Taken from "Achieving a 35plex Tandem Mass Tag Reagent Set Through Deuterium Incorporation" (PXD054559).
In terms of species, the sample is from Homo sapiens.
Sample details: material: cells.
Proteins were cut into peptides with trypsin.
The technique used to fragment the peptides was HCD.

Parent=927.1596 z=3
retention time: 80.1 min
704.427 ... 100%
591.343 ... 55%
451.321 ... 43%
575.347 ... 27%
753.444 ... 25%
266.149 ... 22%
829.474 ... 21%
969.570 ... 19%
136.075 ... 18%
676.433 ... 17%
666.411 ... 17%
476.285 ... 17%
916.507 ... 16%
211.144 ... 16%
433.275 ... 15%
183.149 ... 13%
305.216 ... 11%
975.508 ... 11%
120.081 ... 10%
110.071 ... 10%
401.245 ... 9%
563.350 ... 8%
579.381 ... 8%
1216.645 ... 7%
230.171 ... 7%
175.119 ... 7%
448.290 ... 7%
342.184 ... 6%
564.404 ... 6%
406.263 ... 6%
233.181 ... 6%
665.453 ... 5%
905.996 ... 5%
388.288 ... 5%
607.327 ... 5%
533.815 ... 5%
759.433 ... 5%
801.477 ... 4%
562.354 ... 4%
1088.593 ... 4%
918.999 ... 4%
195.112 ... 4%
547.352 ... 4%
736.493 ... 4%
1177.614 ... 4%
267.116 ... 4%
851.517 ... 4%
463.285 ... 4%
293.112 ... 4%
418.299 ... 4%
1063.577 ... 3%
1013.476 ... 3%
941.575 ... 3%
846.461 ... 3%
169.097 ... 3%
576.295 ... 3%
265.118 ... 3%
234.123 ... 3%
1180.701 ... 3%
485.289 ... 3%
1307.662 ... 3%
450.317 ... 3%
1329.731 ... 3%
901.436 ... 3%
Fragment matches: 451.321 y1, 579.381 y2, 666.411 y3, 753.444 y4, 916.507 y5, 1063.577 y6, 1177.614 y7, 406.263 b1, 463.285 b2, 591.343 b3, 704.427 b4, 801.477 b5, 969.570 b7, 562.354 y2-NH3, 563.350 a3, 676.433 a4, 941.575 a7, 169.097 int(PA), 183.149 int(IP-CO), 195.112 int(PP), 211.144 int(IP), 265.118 int(YE-CO), 266.149 int(PPA), 293.112 int(YE), 342.184 int(PIM), 476.285 int(PPAPI), 607.327 int(PPAPIM), 120.081 F immonium, 136.075 Y immonium, 305.216 intact tag
Candidate: [+304.2071]-TGQIPPAPIMYENFYSSQK[+304.2071] (almost certain)
Elemental formula: C115[13C]14H197N25[15N]4O36S
Error: +0.8 ppm
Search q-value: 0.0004
From protein: Proline-serine-threonine phosphatase-interacting protein 2 (PSTPIP2, Q9H939)
Position in protein: 274-292
Neutral mass: 2778.457 Da
Residues whose order the peaks leave open: P6-A7, P8-E12